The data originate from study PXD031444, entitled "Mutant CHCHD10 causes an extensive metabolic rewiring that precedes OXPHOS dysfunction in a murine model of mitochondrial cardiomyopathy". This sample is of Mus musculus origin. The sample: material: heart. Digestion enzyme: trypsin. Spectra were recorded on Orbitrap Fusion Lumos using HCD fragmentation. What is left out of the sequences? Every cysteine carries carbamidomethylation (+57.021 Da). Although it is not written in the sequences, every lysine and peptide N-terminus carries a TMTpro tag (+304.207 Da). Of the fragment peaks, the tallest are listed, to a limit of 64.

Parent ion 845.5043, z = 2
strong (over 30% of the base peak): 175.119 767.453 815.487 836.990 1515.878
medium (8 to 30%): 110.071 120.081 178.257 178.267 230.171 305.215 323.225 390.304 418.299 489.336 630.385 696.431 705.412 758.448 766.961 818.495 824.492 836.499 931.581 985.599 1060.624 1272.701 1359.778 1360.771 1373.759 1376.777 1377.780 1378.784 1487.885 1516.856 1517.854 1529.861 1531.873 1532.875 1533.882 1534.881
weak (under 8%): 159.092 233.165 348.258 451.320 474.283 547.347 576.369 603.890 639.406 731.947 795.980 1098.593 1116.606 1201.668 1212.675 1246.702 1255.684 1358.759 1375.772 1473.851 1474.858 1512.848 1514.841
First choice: LASELLEWIRR [99%]
Elemental formula: C71[13C]7H129N19[15N]2O20
Intensity explained: 49%
Bond coverage: 10 of 10
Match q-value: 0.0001
Observed mass: 1688.994 Da
Annotated peaks: 175.119 y_1; 630.385 y_4; 985.599 y_7; 1201.668 y_9; 1272.701 y_10; 418.299 b_1; 489.336 b_2; 576.369 b_3; 705.412 b_4; 818.495 b_5; 931.581 b_6; 1060.624 b_7; 1246.702 b_8; 1359.778 b_9; 1515.878 b_10; 758.448 b_10^2+; 1255.684 y_10-NH3; 390.304 a_1; 1487.885 a_10; 836.499 precursor-H2O^2+; 836.990 precursor-NH3^2+; 159.092 W immonium; 305.215 tag ion; 1360.771 b_9 13C